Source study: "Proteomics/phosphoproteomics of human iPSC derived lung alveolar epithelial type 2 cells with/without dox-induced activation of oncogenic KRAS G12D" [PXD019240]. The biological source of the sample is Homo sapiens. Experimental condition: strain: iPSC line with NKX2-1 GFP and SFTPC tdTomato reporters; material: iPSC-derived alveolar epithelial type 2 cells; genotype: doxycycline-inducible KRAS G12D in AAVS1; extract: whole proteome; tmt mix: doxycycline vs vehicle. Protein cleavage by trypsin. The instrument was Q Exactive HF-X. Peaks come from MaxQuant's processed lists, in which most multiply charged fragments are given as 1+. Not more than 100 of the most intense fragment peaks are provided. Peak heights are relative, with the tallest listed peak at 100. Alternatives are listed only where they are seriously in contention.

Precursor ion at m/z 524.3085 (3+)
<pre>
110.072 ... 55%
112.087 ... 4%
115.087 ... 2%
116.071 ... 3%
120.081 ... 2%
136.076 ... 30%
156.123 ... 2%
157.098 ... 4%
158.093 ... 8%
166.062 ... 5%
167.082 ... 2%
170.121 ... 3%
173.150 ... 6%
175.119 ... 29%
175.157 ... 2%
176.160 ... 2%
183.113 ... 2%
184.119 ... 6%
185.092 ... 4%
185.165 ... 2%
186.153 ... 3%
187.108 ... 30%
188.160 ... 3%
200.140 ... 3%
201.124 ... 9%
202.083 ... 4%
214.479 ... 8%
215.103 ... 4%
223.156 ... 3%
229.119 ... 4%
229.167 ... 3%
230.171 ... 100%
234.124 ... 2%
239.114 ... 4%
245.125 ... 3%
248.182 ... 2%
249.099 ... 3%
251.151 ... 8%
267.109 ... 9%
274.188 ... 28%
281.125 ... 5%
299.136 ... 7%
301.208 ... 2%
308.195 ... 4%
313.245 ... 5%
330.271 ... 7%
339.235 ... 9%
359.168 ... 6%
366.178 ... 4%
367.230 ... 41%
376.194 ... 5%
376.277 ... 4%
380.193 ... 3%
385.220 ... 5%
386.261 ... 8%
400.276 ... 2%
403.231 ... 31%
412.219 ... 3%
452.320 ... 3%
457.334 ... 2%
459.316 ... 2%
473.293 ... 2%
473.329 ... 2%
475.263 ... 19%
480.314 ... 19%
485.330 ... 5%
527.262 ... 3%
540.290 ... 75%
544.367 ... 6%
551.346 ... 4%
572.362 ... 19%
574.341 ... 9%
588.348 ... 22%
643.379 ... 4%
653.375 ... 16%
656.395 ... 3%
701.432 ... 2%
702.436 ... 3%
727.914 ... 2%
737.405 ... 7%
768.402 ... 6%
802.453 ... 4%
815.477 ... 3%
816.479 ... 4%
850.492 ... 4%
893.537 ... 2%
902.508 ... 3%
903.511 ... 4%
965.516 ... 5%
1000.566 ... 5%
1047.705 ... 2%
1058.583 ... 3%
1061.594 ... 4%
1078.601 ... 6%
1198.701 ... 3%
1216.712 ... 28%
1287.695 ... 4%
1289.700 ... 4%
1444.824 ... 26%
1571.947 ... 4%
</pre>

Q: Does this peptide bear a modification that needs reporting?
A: Yes - a TMT 6/10/11-plex tag on K3.

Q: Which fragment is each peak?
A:
112.087: imm. R-NH3
158.093: y1-NH3
175.119: y1
187.108: a2
215.103: b2
230.171: intact tag
245.125: y2-NH3
359.168: y3-NH3
376.194: y3
475.263: y4
544.367: a3
572.362: b3
588.348: y5
701.432: y6
815.477: y7
816.479: y7 13C
902.508: y8

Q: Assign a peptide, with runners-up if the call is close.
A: DVK[TMT6plex]PSNILVNSR
Certainty: confident, 99%
Lower-ranked matches: none